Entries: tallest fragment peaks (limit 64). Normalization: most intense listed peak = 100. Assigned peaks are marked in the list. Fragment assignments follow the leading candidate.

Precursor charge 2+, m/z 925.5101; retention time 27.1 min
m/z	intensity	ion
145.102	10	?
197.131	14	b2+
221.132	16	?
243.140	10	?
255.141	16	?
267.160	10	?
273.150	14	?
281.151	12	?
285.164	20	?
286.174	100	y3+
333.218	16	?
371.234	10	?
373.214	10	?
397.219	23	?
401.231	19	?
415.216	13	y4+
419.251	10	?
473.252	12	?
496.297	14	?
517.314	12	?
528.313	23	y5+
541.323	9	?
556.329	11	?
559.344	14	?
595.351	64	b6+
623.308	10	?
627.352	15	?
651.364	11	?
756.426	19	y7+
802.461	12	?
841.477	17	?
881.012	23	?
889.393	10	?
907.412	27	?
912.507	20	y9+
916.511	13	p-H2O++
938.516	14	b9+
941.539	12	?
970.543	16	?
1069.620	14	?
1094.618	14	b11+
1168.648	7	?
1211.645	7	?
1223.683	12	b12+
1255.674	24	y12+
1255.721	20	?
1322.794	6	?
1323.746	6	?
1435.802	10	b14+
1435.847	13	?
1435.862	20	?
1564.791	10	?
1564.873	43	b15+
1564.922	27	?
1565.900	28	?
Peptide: VPDALVPFVGVEVLEPVA
Probability correct: 90%
Could also be: none found
Mods: none; Error: -9.8 ppm; Intensity explained: 40%; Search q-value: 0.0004; Order not fixed by the main ion series: V1-P2, D3-V6, P7-V9, G10-V11, P16-A18

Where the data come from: The study checks expression of a recombinant fusion protein (MPB70 C-terminal region with the SARS-CoV-2 spike receptor-binding domain) in Mycobacterium bovis BCG. Culture filtrate and cell lysate of parental BCG and recombinant BCG 70C-RBD were separated by SDS-PAGE, and bands near 40 and 60 kDa were analysed by LC-MS/MS. Sample conditions: organism: Mycobacterium bovis BCG; medium: Sauton medium; extract: SDS-PAGE gel band, in-gel trypsin digest. Digested with trypsin. Tandem mass spectra were obtained on TripleTOF 5600.